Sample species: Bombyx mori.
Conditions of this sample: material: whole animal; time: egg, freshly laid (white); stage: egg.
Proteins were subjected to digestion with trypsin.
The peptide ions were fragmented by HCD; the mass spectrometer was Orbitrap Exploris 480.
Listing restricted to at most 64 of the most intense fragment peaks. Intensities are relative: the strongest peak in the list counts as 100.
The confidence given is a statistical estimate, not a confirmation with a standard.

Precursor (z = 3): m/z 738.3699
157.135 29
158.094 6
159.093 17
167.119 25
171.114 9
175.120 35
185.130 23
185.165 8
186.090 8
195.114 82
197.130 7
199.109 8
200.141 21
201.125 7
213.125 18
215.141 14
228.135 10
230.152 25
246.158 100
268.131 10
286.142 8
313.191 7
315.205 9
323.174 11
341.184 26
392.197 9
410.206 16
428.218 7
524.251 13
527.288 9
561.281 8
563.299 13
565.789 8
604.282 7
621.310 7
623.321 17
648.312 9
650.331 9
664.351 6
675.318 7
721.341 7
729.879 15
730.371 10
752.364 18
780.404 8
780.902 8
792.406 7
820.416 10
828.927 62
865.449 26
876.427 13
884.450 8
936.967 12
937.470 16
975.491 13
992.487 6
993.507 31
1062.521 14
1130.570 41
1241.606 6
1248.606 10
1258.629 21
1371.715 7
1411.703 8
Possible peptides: {"[Acetyl]-LGQSEPTSLQHQLEVYDAR": 0.85}
Modified residues: acetylation on the N-terminus
Formula: C95H149N27O34
Calculated mass: 2212.0760 Da
Matched intensity: 71%
Species: Bombyx mori
Peak annotations: 246.158 is y2, 195.114 is b2-H2O, 828.927 is y14++, 1130.570 is y9, 175.120 is y1, 993.507 is y8, 341.184 is b3, 865.449 is y7, 185.130 is a2, 1258.629 is y10, 752.364 is y6, 213.125 is b2, 623.321 is y5, 410.206 is b4-H2O, 937.470 is b9-H2O, 729.879 is y12++, 975.491 is y8-H2O, 524.251 is y4, 936.967 is y16++, 323.174 is b3-H2O, 820.416 is y14-NH3++, 268.131 is int(PTS-H2O), 527.288 is int(PTSLQ), 171.114 is int(PT-CO), 199.109 is int(PT), 780.902 is y13++ isotope, 884.450 is y15-H2O++, 186.090 is int(GQ), 286.142 is int(PTS), 565.789 is y9++, 780.404 is y13++, 428.218 is b4, 313.191 is a3, 201.125 is int(SL), 1371.715 is y11, 621.310 is y10-NH3++, 1241.606 is y10-NH3, 664.351 is int(PTSLQH), 992.487 is y17-NH3++, 158.094 is y1-NH3